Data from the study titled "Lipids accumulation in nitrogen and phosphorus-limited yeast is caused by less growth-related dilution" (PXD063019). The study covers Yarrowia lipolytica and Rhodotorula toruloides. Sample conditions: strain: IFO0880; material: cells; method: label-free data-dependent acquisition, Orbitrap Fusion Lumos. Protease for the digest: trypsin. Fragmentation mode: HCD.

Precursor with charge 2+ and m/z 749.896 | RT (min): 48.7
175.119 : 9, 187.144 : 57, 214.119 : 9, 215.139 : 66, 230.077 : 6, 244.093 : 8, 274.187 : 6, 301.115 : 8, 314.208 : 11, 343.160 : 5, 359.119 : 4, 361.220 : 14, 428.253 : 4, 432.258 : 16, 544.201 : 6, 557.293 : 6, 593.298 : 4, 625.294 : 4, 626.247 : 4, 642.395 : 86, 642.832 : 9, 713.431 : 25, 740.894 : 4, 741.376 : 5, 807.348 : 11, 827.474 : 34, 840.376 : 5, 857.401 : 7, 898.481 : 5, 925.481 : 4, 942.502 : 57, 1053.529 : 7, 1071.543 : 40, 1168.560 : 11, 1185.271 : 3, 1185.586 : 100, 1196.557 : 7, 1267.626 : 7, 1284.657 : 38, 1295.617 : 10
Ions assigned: 175.119 is y1 +R; 274.187 is y2 +V; 361.220 is y3 +S; 432.258 is y4 +A; 642.395 is y6 +PI; 713.431 is y7 +A; 827.474 is y8 +N; 942.502 is y9 +D; 1071.543 is y10 +E; 1185.586 is y11 +N; 593.298 is y11^2; 1284.657 is y12 +V; 642.832 is y12^2; 215.139 is b2 +TL; 314.208 is b3 +V; 428.253 is b4 +N; 557.293 is b5 +E; 857.401 is b8 +DNA; 925.481 is y9-NH3; 1053.529 is y10-H2O; 1168.560 is y11-NH3; 1267.626 is y12-NH3; 840.376 is b8-NH3; 187.144 is a2; 740.894 is precursor-H2O^2; 214.119 is internal-VN; 230.077 is internal-DN; 244.093 is internal-NE; 301.115 is internal-DNA; 343.160 is internal-VNE; 359.119 is internal-NED
Call: TLVNEDNAPIASVR
Est. probability: 0.99
Formula: C63H107N19O23 | Bond coverage: 11 of 13 | Neutral mass: 1497.777 Da | Order taken from the database: T1-L2, P9-I10